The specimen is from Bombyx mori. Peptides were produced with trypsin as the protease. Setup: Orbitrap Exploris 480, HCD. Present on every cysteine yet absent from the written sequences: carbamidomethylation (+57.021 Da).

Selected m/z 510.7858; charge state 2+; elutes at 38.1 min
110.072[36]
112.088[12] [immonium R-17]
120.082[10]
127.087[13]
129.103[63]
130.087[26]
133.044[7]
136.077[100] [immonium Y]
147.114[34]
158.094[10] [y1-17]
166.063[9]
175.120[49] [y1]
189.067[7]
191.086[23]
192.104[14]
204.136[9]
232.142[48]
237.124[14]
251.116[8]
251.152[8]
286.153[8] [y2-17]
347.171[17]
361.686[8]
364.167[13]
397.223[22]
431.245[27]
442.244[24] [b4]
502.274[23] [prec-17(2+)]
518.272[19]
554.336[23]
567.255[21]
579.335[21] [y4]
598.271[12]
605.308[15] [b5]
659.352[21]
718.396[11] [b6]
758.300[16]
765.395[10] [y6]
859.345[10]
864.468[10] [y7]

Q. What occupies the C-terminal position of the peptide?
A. Arginine, R.

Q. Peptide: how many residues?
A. 8 amino acid residues.

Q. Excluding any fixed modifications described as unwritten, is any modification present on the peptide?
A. No modification to report.

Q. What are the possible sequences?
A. RVADYIQR (confidence 99%)

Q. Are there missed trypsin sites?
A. 1 skipped, after R1.